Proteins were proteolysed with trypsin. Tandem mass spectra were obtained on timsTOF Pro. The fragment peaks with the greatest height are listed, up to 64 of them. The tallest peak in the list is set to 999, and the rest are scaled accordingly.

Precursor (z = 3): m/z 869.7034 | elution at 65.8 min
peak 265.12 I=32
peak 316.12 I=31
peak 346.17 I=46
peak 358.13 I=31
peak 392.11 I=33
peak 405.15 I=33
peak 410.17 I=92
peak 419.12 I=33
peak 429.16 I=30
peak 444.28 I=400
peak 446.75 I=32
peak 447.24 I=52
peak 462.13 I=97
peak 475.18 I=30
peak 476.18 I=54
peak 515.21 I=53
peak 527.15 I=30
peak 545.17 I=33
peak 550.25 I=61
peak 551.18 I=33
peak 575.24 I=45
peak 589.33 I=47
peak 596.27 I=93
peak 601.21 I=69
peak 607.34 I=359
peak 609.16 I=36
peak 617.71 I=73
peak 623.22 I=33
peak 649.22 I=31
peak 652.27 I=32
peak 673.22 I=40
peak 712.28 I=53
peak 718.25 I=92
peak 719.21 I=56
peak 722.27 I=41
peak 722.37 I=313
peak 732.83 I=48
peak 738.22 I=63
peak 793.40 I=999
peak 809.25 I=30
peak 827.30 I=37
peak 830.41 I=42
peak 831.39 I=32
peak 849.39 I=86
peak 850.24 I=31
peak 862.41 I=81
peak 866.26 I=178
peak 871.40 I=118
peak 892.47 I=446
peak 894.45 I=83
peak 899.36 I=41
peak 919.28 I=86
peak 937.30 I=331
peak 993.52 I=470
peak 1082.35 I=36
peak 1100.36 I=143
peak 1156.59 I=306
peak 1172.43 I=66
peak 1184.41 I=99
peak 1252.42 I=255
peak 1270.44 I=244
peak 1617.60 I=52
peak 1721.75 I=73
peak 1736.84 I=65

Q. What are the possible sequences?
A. GC[Carbamidomethyl]DEM[Oxidation]QEAYTSYYTVADYPVTK - 99%

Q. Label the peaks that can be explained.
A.
444.28 y4
607.34 y5
722.37 y6
793.40 y7
892.47 y8
993.52 y9
1156.59 y10
462.13 b4
609.16 b5
866.26 b7
937.30 b8
1100.36 b9
589.33 y5-H2O
862.41 y15-H2O^2
545.17 b5-CH4SO
673.22 b6-CH4SO
719.21 b6-H2O
919.28 b8-H2O
1082.35 b9-H2O
1270.44 b11-H2O
265.12 internal YT
392.11 internal DEM[Oxidation]
476.18 internal M[Oxidation]QEA
515.21 internal YTSY

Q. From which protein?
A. Zona pellucida sperm-binding protein 4 (Q9I9M8, Oncorhynchus mykiss), residues 388 to 409 (other genes whose proteins hold it: 5).

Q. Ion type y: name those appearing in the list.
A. y4, y5, y6, y7, y8, y9 and y10.

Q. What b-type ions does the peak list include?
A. b4, b5, b7, b8 and b9.

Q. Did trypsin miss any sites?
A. Missed sites: 0.